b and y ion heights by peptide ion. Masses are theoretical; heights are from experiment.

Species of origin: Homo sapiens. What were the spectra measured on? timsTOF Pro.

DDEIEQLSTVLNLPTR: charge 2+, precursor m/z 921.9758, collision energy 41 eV
360.1038;90 [b3]
373.2194;100 [y3]
473.1878;37 [b4]
600.3464;59 [y5]
602.2304;34 [b5]
713.4304;59 [y6]
730.2890;23 [b6]
812.4988;46 [y7]
843.3730;68 [b7]
913.5466;77 [y8]
1000.5786;98 [y9]
1113.6626;80 [y10]
1370.7638;79 [y12]

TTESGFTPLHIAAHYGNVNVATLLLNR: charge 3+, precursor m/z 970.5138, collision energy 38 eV
203.1026;48 [b2]
332.1452;17 [b3]
402.2459;37 [y3]
419.1772;39 [b4]
476.1987;32 [b5]
515.3300;34 [y4]
623.2672;32 [b6]
628.4141;15 [y5]
723.9068;47 [y13(2+)]
724.3148;44 [b7]
729.4617;18 [y6]
732.3675;53 [b14(2+)]
800.4988;31 [y7]
813.8992;33 [b15(2+)]
827.9548;15 [y15(2+)]
842.4099;31 [b16(2+)]
863.4734;63 [y16(2+)]
899.5673;33 [y8]
920.0154;49 [y17(2+)]
988.5449;16 [y18(2+)]
1005.9871;33 [b19(2+)]
1013.6102;39 [y9]
1055.5212;22 [b20(2+)]
1071.5105;15 [b10]
1091.0398;39 [b21(2+)]
1093.6133;100 [y20(2+)]
1112.6786;20 [y10]
1141.5636;30 [b22(2+)]
1144.1371;14 [y21(2+)]
1198.1057;39 [b23(2+)]
1217.6714;37 [y22(2+)]
1254.6477;31 [b24(2+)]
1283.7430;21 [y12]
1289.6981;22 [y24(2+)]

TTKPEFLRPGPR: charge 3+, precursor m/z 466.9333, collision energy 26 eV
409.2263;16 [b7(2+)]
421.7534;8 [y7(2+)]
426.2459;18 [y4]
428.2504;13 [b4]
486.2747;14 [y8(2+)]
487.2769;14 [b8(2+)]
534.8011;100 [y9(2+)]
535.8033;40 [b9(2+)]
582.3470;10 [y5]
598.8486;17 [y10(2+)]
649.3724;20 [y11(2+)]
704.3614;7 [b6]
842.4995;20 [y7]

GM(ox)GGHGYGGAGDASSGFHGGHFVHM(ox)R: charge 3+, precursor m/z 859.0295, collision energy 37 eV
456.1660;58 [b5]
513.1874;79 [b6]
558.2817;77 [y4]
620.7933;64 [y10(2+)]
649.3040;28 [y11(2+)]
676.2508;49 [b7]
705.3501;53 [y5]
733.2722;48 [b8]
771.8546;86 [y14(2+)]
790.2937;49 [b9]
810.3182;66 [b18(2+)]
867.3397;38 [b20(2+)]
950.4188;55 [y19(2+)]
956.4519;12 [y8]
1009.4034;60 [b22(2+)]
1031.9504;87 [y20(2+)]
1058.9376;36 [b23(2+)]
1060.4612;100 [y21(2+)]
1093.5109;49 [y9]
1128.9906;65 [y22(2+)]
1297.6007;26 [y11]

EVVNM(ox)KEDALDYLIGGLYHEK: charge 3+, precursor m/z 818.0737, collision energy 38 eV
229.1183;8 [b2]
328.1867;14 [b3]
359.1836;13 [b6(2+)]
402.2060;13 [y7(2+)]
413.2143;27 [y3]
458.7480;28 [y8(2+)]
481.2184;19 [b8(2+)]
515.2900;14 [y9(2+)]
516.7369;11 [b9(2+)]
573.2790;13 [b10(2+)]
576.2776;16 [y4]
589.2650;17 [b5]
596.8217;14 [y10(2+)]
630.7925;35 [b11(2+)]
654.3351;11 [y11(2+)]
689.3617;19 [y5]
710.8772;20 [y12(2+)]
712.3241;31 [b12(2+)]
717.3600;9 [b6]
746.3832;17 [y6]
746.3958;14 [y13(2+)]
768.8661;14 [b13(2+)]
803.4046;100 [y7]
803.9092;12 [y14(2+)]
846.4026;14 [b7]
853.9189;5 [b15(2+)]
868.4305;14 [y15(2+)]
882.4296;13 [b16(2+)]
916.4887;39 [y8]
932.4780;14 [y16(2+)]
961.4295;6 [b8]
1029.5728;12 [y9]
1032.4667;7 [b9]
1063.0172;9 [y18(2+)]
1112.5514;17 [y19(2+)]
1145.5507;13 [b10]
1192.6361;5 [y10]
1260.5776;8 [b11]
1423.6410;5 [b12]
1536.7251;6 [b13]

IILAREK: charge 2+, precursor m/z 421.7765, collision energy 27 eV
227.1754;7 [b2]
276.1554;22 [y2]
432.2565;13 [y3]
503.2936;42 [y4]
616.3777;100 [y5]
729.4617;24 [y6]